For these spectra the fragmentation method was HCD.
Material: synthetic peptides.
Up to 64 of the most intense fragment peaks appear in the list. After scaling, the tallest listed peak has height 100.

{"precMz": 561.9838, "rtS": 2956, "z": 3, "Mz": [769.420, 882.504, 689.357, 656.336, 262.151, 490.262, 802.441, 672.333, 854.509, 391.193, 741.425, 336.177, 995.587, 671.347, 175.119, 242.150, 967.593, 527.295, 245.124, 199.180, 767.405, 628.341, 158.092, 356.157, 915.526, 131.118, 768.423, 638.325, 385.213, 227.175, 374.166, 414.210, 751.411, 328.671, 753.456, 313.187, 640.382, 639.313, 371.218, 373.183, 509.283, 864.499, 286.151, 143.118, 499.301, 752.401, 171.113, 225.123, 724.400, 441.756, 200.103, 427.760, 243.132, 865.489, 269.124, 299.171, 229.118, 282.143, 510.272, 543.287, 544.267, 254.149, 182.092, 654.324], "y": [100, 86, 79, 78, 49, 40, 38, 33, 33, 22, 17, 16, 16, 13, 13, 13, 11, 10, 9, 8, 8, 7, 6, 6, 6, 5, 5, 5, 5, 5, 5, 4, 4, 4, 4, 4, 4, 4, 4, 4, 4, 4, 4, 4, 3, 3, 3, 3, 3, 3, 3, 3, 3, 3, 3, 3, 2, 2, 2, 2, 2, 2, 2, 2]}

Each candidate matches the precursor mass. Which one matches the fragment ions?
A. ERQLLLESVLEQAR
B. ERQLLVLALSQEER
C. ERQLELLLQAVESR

Select C (ERQLELLLQAVESR).

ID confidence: very strong, 99%
What each peak is: 143.118 internal AV-CO | 158.092 y1-NH3 | 171.113 internal AV | 175.119 y1 | 199.180 internal LL-CO | 200.103 internal QA | 225.123 internal LE-H2O | 227.175 internal LL | 229.118 internal VE | 242.150 internal QL | 243.132 internal LE | 245.124 y2-NH3 | 262.151 y2 | 269.124 b2-NH3 | 286.151 b2 | 299.171 internal QAV | 313.187 internal LQA | 328.671 b5²⁺ | 336.177 y6-H2O²⁺ | 373.183 y3-H2O | 374.166 y3-NH3 | 385.213 b6²⁺ | 391.193 y3 | 414.210 b3 | 441.756 b7²⁺ | 490.262 y4 | 499.301 a4 | 509.283 b4-H2O | 510.272 b4-NH3 | 527.295 b4 | 543.287 y5-H2O | 544.267 y5-NH3 | 628.341 a5 | 638.325 b5-H2O | 639.313 b5-NH3 | 656.336 b5 | 671.347 y6-H2O | 672.333 y6-NH3 | 689.357 y6 | 741.425 a6 | 751.411 b6-H2O | 752.401 b6-NH3 | 769.420 b6 | 802.441 y7 | 854.509 a7 | 864.499 b7-H2O | 882.504 b7 | 915.526 y8 | 967.593 a8 | 995.587 b8